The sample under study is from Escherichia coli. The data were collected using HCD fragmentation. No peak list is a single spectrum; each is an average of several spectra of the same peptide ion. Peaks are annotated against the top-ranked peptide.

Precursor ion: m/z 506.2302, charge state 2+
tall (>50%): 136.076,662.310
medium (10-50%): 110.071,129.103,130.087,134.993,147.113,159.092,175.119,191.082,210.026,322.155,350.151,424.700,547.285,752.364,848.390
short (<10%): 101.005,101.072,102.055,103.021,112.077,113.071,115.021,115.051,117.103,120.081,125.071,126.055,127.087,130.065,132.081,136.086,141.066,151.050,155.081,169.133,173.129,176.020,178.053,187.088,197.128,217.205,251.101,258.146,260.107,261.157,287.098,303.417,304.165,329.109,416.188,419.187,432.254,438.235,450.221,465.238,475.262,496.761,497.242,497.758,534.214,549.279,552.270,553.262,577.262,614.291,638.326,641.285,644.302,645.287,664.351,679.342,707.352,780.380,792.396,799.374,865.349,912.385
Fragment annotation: 147.113 -> y1, 432.254 -> y3, 547.285 -> y4, 662.310 -> y5, 848.390 -> y6, 424.700 -> y6^2+, 350.151 -> b2, 865.349 -> b6, 129.103 -> y1-H2O, 130.087 -> y1-NH3, 258.146 -> y2-H2O, 644.302 -> y5-H2O, 645.287 -> y5-NH3, 416.188 -> y6-NH3^2+, 322.155 -> a2, 102.055 -> imm E, 136.076 -> imm Y, 159.092 -> imm W
Sequence: YWDDREK
Match confidence: 99%
Competing matches: -
Chemical formula: C45H62N12O15
Explained intensity: 56%
Backbone bonds with an ion: 5 of 6